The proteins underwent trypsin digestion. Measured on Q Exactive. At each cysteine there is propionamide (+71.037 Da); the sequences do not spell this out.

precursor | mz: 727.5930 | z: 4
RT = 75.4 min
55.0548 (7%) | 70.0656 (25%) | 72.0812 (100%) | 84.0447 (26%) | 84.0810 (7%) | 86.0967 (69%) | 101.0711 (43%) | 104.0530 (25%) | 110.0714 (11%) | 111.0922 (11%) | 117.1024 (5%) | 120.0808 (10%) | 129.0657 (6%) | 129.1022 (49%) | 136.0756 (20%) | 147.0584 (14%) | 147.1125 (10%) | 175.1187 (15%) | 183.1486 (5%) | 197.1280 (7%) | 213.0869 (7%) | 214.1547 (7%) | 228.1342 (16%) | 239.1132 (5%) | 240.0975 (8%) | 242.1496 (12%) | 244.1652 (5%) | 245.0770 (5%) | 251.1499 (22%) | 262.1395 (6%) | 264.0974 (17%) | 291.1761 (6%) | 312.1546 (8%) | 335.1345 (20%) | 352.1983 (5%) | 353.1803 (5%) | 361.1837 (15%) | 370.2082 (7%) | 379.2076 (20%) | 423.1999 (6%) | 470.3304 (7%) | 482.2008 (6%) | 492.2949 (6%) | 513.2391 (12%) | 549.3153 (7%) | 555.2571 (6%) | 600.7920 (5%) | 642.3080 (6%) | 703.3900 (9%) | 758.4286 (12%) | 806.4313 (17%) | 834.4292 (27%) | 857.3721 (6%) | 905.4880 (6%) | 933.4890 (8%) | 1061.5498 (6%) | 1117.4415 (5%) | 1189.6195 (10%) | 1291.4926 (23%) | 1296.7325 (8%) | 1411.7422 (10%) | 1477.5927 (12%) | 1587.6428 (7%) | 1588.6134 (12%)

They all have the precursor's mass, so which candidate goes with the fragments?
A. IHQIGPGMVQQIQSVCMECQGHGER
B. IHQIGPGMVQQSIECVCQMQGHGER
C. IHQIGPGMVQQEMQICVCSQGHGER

IHQIGPGMVQQIQSVCMECQGHGER, choice A.

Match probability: 99%
Matched peaks: Imm-P (70.0656); Imm-V (72.0812); Imm-E-H2O (84.0447); Imm-L/I (86.0967); Imm-Q (101.0711); Imm-M (104.0530); Imm-H (110.0714); y1 (175.1187); internal QI-CO (214.1547); internal VQ (228.1342); internal QI (242.1496); b2 (251.1499); b7^2 (352.1983); y3 (361.1837); internal QQI (370.2082); b3 (379.2076); b4 (492.2949); b5 (549.3153); y5 (555.2571); b7 (703.3900); a8 (806.4313); b8 (834.4292); y7 (857.3721); b9 (933.4890); b10 (1061.5498); y9 (1117.4415); b11 (1189.6195); y10 (1291.4926); y12 (1477.5927); y13-H2O (1587.6428); y13-NH3 (1588.6134)